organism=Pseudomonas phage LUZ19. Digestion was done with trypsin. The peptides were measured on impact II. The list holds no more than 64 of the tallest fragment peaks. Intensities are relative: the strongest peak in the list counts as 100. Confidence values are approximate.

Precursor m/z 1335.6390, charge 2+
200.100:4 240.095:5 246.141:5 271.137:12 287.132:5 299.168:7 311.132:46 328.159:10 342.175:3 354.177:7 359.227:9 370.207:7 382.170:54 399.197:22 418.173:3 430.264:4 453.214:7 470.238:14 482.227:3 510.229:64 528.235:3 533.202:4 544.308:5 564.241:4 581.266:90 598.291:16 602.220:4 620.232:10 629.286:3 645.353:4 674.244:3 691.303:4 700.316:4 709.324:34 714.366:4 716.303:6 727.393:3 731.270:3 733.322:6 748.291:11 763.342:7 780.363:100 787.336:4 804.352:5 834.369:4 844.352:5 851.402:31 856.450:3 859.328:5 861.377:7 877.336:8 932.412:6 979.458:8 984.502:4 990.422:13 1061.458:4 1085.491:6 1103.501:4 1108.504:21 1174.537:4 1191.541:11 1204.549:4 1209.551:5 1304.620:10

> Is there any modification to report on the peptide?
Yes; cyclisation to pyroglutamate on the N-terminus.

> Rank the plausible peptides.
(-17.03)-QQAAQAQAAQETLLEGASDMTNALAGV 0.99

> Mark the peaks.
- 240.095: b2
- 246.141: y3
- 271.137: QAA internal
- 287.132: TNA internal
- 311.132: b3
- 328.159: QAQ internal
- 342.175: AAQA internal
- 354.177: a4
- 359.227: y4
- 370.207: NALA internal
- 382.170: b4
- 399.197: QAAQ internal
- 418.173: MTNA internal
- 430.264: y5
- 510.229: b5
- 544.308: y6
- 564.241: b6-NH3
- 581.266: b6
- 645.353: y7
- 691.303: b7-H2O
- 709.324: b7
- 763.342: b8-NH3
- 780.363: b8
- 834.369: b9-NH3
- 851.402: b9
- 979.458: b10
- 1108.504: b11
- 1191.541: b12-H2O
- 1209.551: b12
- 1304.620: b13-H2O

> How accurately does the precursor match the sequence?
Computed m/z 1335.6374, giving +1.2 ppm error.

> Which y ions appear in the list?
y3, y4, y5, y6 and y7.

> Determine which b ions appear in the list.
b2, b3, b4, b5, b6, b7, b8, b9, b10, b11 and b12.

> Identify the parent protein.
Head-tail connector protein (gp30, A9J7B4), residues 484 to 510.